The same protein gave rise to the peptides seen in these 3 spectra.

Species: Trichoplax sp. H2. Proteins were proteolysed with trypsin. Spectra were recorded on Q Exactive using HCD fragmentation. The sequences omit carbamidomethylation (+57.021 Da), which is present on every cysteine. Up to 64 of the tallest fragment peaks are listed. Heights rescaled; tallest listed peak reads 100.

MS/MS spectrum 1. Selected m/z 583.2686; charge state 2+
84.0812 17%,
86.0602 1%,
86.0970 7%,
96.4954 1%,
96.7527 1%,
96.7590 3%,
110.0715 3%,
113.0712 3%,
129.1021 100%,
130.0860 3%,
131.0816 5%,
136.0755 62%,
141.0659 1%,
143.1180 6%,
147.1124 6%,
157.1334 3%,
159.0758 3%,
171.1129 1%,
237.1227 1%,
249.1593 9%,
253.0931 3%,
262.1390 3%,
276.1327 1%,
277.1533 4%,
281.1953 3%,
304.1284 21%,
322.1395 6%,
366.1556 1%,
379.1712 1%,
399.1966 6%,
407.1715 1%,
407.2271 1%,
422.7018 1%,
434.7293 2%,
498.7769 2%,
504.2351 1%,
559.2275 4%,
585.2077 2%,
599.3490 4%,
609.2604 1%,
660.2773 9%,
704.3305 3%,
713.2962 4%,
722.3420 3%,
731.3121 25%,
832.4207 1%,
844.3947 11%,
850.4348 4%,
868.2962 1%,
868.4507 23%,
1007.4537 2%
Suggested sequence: GTYLATCHDK
Confidence in the match: very high, 99%
Could also be: none
Ion assignments: 147.11 is y1 | 262.14 is y2 | 399.20 is y3 | 559.23 is y4 | 660.28 is y5 | 731.31 is y6 | 366.16 is y6++ | 844.39 is y7 | 422.70 is y7++ | 1007.45 is y8 | 504.24 is y8++ | 159.08 is b2 | 322.14 is b3 | 129.10 is y1-H2O | 130.09 is y1-NH3 | 713.30 is y6-H2O | 141.07 is b2-H2O | 304.13 is b3-H2O | 131.08 is a2 | 249.16 is int(YL-CO) | 253.09 is int(HD) | 277.15 is int(YL) | 84.08 is imm K-NH3 | 86.10 is imm L/I | 110.07 is imm H | 136.08 is imm Y

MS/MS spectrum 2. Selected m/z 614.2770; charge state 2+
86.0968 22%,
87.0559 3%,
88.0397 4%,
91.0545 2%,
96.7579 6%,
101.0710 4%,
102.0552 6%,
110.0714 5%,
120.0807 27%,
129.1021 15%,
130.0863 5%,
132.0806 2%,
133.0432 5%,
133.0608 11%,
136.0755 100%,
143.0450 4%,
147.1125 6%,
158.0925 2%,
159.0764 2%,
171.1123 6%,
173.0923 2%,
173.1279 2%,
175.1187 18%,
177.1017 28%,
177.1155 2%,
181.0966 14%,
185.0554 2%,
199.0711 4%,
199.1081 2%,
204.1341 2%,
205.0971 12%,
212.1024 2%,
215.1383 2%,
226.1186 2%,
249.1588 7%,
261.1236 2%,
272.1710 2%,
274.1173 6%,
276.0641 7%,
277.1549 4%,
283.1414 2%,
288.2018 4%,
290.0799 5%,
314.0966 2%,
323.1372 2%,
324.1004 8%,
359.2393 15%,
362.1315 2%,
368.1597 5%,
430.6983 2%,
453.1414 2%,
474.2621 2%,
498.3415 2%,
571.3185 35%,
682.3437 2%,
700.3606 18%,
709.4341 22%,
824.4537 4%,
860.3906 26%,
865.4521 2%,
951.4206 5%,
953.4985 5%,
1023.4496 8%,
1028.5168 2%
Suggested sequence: GFYCEPDAIR
Confidence in the match: very high, 99%
Could also be: none
Ion assignments: 175.12 is y1 | 288.20 is y2 | 359.24 is y3 | 474.26 is y4 | 571.32 is y5 | 700.36 is y6 | 860.39 is y7 | 430.70 is y7++ | 1023.45 is y8 | 205.10 is b2 | 368.16 is b3 | 158.09 is y1-NH3 | 277.15 is y5-H2O++ | 682.34 is y6-H2O | 177.10 is a2 | 290.08 is int(CE) | 324.10 is int(YC) | 453.14 is int(YCE) | 86.10 is imm L/I | 88.04 is imm D | 102.06 is imm E | 120.08 is imm F | 133.04 is imm C(cam) | 136.08 is imm Y

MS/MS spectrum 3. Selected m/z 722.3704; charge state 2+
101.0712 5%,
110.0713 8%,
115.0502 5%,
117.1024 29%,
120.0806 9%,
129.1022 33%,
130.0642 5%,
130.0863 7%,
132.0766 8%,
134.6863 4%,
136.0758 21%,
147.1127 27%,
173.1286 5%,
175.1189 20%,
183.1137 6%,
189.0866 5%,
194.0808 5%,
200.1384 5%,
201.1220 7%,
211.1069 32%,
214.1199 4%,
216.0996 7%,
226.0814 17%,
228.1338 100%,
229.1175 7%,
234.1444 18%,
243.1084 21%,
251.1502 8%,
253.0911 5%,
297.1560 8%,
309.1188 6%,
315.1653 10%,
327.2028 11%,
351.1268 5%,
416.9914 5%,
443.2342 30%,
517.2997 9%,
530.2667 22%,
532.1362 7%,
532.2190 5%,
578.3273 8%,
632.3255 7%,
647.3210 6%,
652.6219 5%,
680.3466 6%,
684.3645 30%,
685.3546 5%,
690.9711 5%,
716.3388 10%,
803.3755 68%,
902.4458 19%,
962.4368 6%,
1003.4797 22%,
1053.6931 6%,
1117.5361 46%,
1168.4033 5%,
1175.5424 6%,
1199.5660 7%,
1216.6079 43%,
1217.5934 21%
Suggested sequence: VQVNTVSWSPNGR
Confidence in the match: very high, 99%
Could also be: none
Ion assignments: 175.12 is y1 | 443.23 is y4 | 530.27 is y5 | 716.34 is y6 | 803.38 is y7 | 902.45 is y8 | 1003.48 is y9 | 1117.54 is y10 | 1216.61 is y11 | 228.13 is b2 | 327.20 is b3 | 1199.57 is y11-NH3 | 211.11 is b2-NH3 | 200.14 is a2 | 173.13 is int(TV-CO) | 183.11 is int(TV-H2O) | 201.12 is int(TV) | 214.12 is int(VN) | 216.10 is int(NT) | 297.16 is int(VNT-H2O) | 315.17 is int(VNT) | 101.07 is imm Q

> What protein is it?
Eukaryotic translation initiation factor 3 subunit B (TRIADDRAFT_21889, B3RPX9, Trichoplax adhaerens).

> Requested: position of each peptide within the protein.
GTYLATCHDK (221-230), GFYCEPDAIR (295-304), VQVNTVSWSPNGR (494-506).

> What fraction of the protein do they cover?
Out of 694 residues, 33; that is 5%.